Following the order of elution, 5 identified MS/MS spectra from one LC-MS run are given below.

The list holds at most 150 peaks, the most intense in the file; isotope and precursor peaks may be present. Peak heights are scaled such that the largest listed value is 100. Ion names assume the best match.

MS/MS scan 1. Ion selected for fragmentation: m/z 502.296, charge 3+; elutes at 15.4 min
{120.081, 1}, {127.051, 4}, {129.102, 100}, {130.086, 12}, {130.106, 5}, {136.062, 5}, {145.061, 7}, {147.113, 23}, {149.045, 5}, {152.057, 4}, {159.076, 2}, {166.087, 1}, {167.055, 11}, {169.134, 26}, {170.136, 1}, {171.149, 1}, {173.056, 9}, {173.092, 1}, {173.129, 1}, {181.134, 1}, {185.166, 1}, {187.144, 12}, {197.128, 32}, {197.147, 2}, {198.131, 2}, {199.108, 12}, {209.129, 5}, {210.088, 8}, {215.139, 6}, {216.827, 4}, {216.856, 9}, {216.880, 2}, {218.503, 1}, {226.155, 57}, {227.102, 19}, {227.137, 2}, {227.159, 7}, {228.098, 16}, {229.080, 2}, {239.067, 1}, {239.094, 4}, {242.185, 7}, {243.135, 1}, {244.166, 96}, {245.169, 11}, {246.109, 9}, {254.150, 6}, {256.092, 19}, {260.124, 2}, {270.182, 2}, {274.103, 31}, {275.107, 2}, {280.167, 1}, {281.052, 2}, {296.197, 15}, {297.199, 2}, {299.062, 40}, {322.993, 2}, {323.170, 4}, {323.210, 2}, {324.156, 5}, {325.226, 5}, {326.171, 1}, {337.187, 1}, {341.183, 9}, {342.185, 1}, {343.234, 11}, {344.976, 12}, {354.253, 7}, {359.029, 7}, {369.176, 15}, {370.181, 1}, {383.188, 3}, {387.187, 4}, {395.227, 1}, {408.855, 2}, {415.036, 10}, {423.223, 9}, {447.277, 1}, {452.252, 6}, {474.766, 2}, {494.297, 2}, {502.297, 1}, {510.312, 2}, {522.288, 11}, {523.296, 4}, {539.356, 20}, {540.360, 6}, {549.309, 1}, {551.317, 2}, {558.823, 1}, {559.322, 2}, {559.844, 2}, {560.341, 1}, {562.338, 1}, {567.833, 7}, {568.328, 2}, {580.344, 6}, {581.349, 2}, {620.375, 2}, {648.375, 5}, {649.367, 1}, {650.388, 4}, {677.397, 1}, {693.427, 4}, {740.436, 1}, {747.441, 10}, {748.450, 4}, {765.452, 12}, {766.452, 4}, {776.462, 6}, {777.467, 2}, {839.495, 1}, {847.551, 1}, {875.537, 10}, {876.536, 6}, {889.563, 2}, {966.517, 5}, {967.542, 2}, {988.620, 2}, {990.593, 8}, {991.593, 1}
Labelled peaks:
147.113 → y1
244.166 → y2
343.234 → y3
539.356 → y5
270.182 → y5(2+)
765.452 → y7
447.277 → y8(2+)
990.593 → y9
559.844 → y10(2+)
173.056 → b2
274.103 → b3
387.187 → b4
740.436 → b7
966.517 → b9
129.102 → y1-H2O
130.086 → y1-NH3
226.155 → y2-H2O
227.137 → y2-NH3
325.226 → y3-H2O
650.388 → y6-H2O
747.441 → y7-H2O
875.537 → y8-H2O
256.092 → b3-H2O
369.176 → b4-H2O
474.766 → b9-H2O(2+)
145.061 → a2
246.109 → a3
502.297 → parent(3+)
296.197 → internal PVV
323.210 → internal PKP
324.156 → internal PEP
326.171 → internal EPV
354.253 → internal KPK
423.223 → internal PEPV
452.252 → internal PKPE
648.375 → internal PKPEPV
130.106 → y1-H2O 13C
227.159 → y2-H2O 13C
245.169 → y2 13C
275.107 → b3 13C
297.199 → internal PVV 13C
370.181 → b4-H2O 13C
540.360 → y5 13C
560.341 → y10(2+) 13C
748.450 → y7-H2O 13C
766.452 → y7 13C
876.536 → y8-H2O 13C
991.593 → y9 13C
Call: DGTIKPKPEPVVPK
Confidence: high, 99%
Modifications: none | Chemical formula: C69H117N17O20 | Matched intensity: 60% | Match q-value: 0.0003

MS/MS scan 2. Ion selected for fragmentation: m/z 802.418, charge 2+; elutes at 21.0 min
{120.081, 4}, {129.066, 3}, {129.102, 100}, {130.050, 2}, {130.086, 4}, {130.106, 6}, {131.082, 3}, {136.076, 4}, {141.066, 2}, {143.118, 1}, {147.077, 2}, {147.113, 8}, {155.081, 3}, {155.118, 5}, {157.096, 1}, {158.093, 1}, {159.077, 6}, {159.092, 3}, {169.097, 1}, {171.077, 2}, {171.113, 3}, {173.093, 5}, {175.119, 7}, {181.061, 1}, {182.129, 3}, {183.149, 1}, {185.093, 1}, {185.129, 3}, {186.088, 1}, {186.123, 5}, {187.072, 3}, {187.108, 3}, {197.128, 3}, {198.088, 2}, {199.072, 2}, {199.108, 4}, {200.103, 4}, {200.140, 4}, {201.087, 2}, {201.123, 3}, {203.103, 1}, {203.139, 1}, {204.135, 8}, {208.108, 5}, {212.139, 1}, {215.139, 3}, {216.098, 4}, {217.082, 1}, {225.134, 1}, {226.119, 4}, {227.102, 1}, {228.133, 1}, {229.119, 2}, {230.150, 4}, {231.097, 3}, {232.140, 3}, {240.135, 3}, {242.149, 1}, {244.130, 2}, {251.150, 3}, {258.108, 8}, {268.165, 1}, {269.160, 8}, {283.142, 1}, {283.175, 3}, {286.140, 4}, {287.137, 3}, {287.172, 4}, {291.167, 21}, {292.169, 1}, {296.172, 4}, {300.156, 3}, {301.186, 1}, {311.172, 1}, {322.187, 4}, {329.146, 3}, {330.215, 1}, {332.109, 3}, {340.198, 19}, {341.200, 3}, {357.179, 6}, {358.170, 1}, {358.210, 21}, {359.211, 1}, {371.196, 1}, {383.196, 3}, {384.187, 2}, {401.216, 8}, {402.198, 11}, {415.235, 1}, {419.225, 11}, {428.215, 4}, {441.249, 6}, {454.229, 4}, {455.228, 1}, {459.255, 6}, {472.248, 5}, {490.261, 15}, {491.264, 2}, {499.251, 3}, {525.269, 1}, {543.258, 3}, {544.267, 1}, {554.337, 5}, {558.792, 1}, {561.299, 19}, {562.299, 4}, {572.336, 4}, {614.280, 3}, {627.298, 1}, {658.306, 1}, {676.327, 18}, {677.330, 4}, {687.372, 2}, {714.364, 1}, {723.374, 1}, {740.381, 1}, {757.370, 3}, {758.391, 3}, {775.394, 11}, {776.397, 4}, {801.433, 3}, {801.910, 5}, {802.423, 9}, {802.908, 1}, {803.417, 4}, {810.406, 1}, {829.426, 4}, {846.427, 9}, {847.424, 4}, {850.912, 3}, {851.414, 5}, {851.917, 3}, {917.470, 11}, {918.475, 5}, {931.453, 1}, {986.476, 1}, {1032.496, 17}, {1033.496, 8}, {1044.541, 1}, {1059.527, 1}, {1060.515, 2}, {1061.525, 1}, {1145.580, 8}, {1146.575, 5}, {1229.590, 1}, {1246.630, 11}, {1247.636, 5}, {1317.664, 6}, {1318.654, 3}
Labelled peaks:
147.113 → y1
204.135 → y2
291.167 → y3
419.225 → y4
490.261 → y5
561.299 → y6
676.327 → y7
775.394 → y8
846.427 → y9
917.470 → y10
1032.496 → y11
1145.580 → y12
1246.630 → y13
1317.664 → y14
159.077 → b2
287.172 → b3
358.210 → b4
459.255 → b5
572.336 → b6
687.372 → b7
129.102 → y1-H2O
130.086 → y1-NH3
186.123 → y2-H2O
187.108 → y2-NH3
401.216 → y4-H2O
402.198 → y4-NH3
472.248 → y5-H2O
141.066 → b2-H2O
269.160 → b3-H2O
340.198 → b4-H2O
441.249 → b5-H2O
371.196 → b8-NH3(2+)
131.082 → a2
330.215 → a4
802.423 → parent(2+)
143.118 → internal AV-CO
155.081 → internal AT-H2O
171.113 → internal AV
173.093 → internal AT
187.072 → internal DA
197.128 → internal TL-H2O
198.088 → internal QS-H2O
200.103 → internal AQ
200.140 → internal KA
201.123 → internal LD-CO
212.139 → internal TK-H2O
215.139 → internal TL
216.098 → internal QS
229.119 → internal LD
230.150 → internal TK
242.149 → internal AAV
258.108 → internal DAA
283.175 → internal TKA-H2O
286.140 → internal AVD
287.137 → internal AQS
300.156 → internal LDA
301.186 → internal TKA
357.179 → internal DAAV
358.170 → internal AAQS
130.106 → y1-H2O 13C
292.169 → y3 13C
341.200 → b4-H2O 13C
359.211 → b4 13C
491.264 → y5 13C
562.299 → y6 13C
677.330 → y7 13C
776.397 → y8 13C
847.424 → y9 13C
918.475 → y10 13C
1033.496 → y11 13C
1146.575 → y12 13C
1247.636 → y13 13C
Call: GTKATLDAAVDAAQSGK
Confidence: high, 99%
Modifications: none | Chemical formula: C66H114N20O26 | Matched intensity: 74% | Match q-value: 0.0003

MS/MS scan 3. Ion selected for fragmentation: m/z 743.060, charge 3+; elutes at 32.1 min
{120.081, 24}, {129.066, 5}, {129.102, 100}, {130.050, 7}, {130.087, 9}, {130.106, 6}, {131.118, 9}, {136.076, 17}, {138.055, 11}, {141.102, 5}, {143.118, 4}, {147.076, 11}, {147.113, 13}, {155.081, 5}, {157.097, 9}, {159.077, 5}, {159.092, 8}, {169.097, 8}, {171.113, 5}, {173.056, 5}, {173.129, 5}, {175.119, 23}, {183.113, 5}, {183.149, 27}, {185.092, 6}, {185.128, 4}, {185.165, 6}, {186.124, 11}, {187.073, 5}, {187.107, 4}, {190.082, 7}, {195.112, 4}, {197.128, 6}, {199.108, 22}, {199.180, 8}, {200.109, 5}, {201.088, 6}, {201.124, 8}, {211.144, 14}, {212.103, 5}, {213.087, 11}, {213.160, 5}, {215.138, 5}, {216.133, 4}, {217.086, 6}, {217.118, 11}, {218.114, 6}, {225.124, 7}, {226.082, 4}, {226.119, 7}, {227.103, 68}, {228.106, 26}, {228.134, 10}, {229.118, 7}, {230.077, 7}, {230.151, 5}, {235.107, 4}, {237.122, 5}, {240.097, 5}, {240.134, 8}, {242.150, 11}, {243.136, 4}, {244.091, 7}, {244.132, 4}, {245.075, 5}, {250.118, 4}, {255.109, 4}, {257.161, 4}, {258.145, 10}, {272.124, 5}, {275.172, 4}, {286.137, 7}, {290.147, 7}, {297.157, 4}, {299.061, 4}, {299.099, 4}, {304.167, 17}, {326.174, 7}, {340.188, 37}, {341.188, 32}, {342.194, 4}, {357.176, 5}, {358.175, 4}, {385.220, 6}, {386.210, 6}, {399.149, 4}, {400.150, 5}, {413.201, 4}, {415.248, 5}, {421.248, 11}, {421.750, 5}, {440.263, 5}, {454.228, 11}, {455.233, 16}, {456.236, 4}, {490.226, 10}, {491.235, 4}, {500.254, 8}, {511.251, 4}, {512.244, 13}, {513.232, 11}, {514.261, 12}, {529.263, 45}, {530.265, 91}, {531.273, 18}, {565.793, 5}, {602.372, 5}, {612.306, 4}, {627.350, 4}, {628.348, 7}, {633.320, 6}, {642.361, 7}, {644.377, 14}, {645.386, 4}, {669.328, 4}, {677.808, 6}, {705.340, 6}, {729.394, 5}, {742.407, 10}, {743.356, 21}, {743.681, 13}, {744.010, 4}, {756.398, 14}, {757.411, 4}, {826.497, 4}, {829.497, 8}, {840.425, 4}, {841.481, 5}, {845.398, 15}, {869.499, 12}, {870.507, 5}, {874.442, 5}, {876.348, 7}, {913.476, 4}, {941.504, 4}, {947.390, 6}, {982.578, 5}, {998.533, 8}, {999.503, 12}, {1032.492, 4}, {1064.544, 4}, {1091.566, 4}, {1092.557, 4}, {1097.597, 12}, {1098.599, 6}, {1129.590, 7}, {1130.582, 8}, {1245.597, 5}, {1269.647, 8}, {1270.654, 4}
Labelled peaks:
147.113 → y1
275.172 → y2
644.377 → y5
829.497 → y7
415.248 → y7(2+)
1130.582 → y10
565.793 → y10(2+)
1245.597 → y11
1064.544 → y19(2+)
157.097 → b2
272.124 → b3
628.348 → b6
756.398 → b7
869.499 → b8
982.578 → b9
1097.597 → b10
1269.647 → b12
130.087 → y1-NH3
257.161 → y2-H2O
258.145 → y2-NH3
385.220 → y3-H2O
386.210 → y3-NH3
514.261 → y4-NH3
627.350 → y5-NH3
941.504 → y8-NH3
454.228 → b5-H2O
840.425 → b16-NH3(2+)
129.102 → a2
244.132 → a3
130.106 → a2 13C
645.386 → y5 13C
870.507 → b8 13C
1098.599 → b10 13C
1270.654 → b12 13C
Call: VGDSLRQILDGDEGKIQQQK
Confidence: high, 99%
Modifications: none | Chemical formula: C93H159N29O34 | Matched intensity: 23% | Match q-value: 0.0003

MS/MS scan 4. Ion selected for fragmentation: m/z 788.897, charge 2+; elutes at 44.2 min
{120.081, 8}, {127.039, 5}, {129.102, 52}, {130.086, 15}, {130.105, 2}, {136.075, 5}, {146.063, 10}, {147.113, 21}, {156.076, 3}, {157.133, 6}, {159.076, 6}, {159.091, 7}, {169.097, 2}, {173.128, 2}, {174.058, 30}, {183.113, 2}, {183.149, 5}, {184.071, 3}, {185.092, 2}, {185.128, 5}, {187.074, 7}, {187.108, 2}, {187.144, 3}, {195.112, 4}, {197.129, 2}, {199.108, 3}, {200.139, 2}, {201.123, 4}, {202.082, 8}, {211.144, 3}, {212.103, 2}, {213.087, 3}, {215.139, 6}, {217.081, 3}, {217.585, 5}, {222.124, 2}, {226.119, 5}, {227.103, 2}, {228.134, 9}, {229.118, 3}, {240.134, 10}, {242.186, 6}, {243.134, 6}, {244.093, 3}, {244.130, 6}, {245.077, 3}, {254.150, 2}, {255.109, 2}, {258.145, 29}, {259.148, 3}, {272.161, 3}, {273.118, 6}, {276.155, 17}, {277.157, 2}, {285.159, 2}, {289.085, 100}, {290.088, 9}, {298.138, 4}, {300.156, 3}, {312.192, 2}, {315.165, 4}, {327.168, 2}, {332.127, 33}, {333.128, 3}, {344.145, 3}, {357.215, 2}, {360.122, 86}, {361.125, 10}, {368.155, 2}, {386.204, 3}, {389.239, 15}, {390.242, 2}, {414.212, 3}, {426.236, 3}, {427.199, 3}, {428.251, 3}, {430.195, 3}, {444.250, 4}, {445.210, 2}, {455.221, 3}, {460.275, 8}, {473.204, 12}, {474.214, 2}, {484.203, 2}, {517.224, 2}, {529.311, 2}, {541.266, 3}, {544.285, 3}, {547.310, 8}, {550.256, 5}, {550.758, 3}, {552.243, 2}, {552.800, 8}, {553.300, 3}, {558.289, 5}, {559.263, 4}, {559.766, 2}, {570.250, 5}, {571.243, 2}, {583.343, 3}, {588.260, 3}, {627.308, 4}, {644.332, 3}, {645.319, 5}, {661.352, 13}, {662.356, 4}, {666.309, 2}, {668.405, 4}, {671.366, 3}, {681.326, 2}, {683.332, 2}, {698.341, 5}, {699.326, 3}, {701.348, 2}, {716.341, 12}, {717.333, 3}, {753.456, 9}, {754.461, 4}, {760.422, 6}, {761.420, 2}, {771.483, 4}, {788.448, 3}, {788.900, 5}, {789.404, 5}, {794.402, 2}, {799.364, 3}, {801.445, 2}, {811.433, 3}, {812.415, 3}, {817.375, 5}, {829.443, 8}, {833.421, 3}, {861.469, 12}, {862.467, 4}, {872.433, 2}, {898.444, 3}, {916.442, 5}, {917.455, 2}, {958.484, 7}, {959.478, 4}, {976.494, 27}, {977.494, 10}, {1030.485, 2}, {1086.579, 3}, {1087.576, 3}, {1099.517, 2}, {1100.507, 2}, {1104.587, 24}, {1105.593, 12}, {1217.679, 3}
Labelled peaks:
147.113 → y1
276.155 → y2
389.239 → y3
460.275 → y4
547.310 → y5
661.352 → y6
760.422 → y7
861.469 → y8
976.494 → y9
1104.587 → y10
552.800 → y10(2+)
1217.679 → y11
174.058 → b1
289.085 → b2
360.122 → b3
473.204 → b4
817.375 → b7
916.442 → b8
1030.485 → b9
559.263 → b10(2+)
129.102 → y1-H2O
130.086 → y1-NH3
258.145 → y2-H2O
644.332 → y6-NH3
958.484 → y9-H2O
1086.579 → y10-H2O
544.285 → y10-NH3(2+)
799.364 → b7-H2O
1099.517 → b10-H2O
550.256 → b10-H2O(2+)
146.063 → a1
332.127 → a3
445.210 → a4
788.900 → parent(2+)
157.133 → internal AI-CO
159.076 → internal SA
173.128 → internal TV-CO
183.113 → internal TV-H2O
184.071 → internal NS-H2O
185.128 → internal AI
201.123 → internal TV
202.082 → internal NS
215.139 → internal LE-CO
217.081 → internal DT
242.186 → internal IK
243.134 → internal LE
244.130 → internal KD
254.150 → internal SAL-H2O
255.109 → internal NSA-H2O
272.161 → internal SAL
273.118 → internal NSA
300.156 → internal DAI
315.165 → internal TVN
357.215 → internal IKD
386.204 → internal NSAL
428.251 → internal DAIK
430.195 → internal DTVN
130.105 → y1-H2O 13C
259.148 → y2-H2O 13C
277.157 → y2 13C
290.088 → b2 13C
333.128 → a3 13C
361.125 → b3 13C
390.242 → y3 13C
550.758 → b10-H2O(2+) 13C
553.300 → y10(2+) 13C
559.766 → b10(2+) 13C
662.356 → y6 13C
761.420 → y7 13C
789.404 → parent(2+) 13C
862.467 → y8 13C
977.494 → y9 13C
1087.576 → y10-H2O 13C
1105.593 → y10 13C
Call: (ac)-MDAIKDTVNSALEK
Confidence: high, 99%
Modifications: acetylation on the N-terminus | Chemical formula: C66H113N17O25S | Matched intensity: 73% | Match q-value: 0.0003

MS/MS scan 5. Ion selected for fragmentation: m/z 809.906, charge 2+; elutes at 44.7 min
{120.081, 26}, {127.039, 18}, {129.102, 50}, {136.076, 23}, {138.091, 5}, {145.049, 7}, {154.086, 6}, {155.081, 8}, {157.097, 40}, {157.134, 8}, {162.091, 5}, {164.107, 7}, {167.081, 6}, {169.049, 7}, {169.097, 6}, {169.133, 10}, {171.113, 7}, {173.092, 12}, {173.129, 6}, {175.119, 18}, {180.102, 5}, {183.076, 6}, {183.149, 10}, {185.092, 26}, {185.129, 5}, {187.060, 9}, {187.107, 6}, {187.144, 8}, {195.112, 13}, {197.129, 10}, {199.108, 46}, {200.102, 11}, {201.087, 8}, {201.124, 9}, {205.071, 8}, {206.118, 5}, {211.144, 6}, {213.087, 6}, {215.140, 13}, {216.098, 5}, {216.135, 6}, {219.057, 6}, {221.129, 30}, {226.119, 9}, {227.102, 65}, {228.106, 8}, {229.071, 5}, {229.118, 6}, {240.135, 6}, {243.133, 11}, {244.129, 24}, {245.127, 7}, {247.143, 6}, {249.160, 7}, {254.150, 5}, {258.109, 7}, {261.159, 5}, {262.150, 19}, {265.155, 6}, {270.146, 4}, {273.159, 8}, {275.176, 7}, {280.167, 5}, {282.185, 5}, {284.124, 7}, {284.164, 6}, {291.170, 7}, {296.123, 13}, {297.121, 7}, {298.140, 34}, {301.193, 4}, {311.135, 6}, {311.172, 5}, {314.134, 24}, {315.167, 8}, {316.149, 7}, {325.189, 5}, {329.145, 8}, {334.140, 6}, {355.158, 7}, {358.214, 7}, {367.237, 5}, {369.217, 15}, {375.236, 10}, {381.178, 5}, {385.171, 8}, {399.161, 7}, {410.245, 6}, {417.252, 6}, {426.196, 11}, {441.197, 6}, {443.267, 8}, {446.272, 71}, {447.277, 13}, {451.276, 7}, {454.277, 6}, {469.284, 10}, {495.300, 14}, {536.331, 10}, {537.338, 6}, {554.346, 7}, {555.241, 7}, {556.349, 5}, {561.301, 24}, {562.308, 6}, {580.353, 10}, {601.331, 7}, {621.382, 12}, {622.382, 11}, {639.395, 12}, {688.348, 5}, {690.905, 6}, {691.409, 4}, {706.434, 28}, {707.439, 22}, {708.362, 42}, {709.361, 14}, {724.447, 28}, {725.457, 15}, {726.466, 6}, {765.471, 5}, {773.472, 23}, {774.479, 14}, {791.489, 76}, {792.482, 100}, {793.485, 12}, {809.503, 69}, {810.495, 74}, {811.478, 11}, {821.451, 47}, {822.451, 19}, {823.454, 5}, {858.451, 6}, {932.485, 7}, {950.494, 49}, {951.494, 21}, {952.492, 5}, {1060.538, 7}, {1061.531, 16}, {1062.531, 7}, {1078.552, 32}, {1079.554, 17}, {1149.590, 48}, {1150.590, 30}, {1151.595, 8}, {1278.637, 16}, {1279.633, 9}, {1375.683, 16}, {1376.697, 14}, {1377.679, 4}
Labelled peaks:
175.119 → y1
262.150 → y2
375.236 → y3
446.272 → y4
561.301 → y5
708.362 → y6
821.451 → y7
950.494 → y8
1078.552 → y9
1149.590 → y10
1278.637 → y11
1375.683 → y12
688.348 → y12(2+)
157.097 → b2
244.129 → b3
245.127 → y2-NH3
932.485 → y8-H2O
1060.538 → y9-H2O
1061.531 → y9-NH3
226.119 → b3-H2O
129.102 → a2
216.135 → a3
296.123 → internal SPE-H2O
298.140 → internal PEA
311.135 → internal EAQ-H2O
314.134 → internal SPE
329.145 → internal EAQ
334.140 → internal FDA
385.171 → internal SPEA
426.196 → internal PEAQ
555.241 → internal PEAQE
120.081 → Imm-F
447.277 → y4 13C
562.308 → y5 13C
709.361 → y6 13C
822.451 → y7 13C
823.454 → y7 13C2
951.494 → y8 13C
952.492 → y8 13C2
1062.531 → y9-NH3 13C
1079.554 → y9 13C
1150.590 → y10 13C
1151.595 → y10 13C2
1279.633 → y11 13C
1376.697 → y12 13C
Call: GVSPEAQELFDAISR
Confidence: high, 99%
Modifications: none | Chemical formula: C70H111N19O25 | Matched intensity: 40% | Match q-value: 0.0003

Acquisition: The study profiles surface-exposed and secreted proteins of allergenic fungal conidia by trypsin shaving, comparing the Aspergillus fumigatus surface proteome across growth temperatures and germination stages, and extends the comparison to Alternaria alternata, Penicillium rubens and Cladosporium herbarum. Sample conditions: organism: Alternaria alternata; material: resting conidia. Proteins were cut into peptides with trypsin. The instrument in this experiment was Q Exactive.